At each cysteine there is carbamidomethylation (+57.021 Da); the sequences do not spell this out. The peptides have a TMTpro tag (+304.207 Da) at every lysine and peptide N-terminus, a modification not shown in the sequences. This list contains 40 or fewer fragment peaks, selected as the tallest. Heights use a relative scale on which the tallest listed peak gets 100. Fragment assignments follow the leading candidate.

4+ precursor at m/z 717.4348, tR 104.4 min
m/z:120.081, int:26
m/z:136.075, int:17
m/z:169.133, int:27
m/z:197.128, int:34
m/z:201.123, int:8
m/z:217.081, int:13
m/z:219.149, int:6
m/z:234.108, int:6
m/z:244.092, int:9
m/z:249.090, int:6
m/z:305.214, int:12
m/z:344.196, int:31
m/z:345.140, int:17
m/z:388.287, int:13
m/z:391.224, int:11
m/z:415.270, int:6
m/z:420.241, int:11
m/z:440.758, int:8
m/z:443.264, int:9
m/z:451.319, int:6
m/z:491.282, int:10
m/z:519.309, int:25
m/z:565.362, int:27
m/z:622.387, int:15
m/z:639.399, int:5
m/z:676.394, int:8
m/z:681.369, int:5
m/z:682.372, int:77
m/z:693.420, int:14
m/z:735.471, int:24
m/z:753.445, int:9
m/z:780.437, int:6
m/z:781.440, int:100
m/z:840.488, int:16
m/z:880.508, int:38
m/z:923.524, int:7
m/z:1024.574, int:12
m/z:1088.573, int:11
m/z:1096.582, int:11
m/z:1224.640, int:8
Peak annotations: 451.319 [y1], 639.399 [y3], 622.387 [b3], 735.471 [b4], 120.081 [Imm-F], 305.214 [whole tag]
Best hit: VFAIPPSFASIFLTKSTK, about even
Measured neutral mass: 2865.710 Da

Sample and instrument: The specimen is from Homo sapiens. Digestion was done with trypsin. The peptide ions were fragmented by HCD; the mass spectrometer was Orbitrap Exploris 480.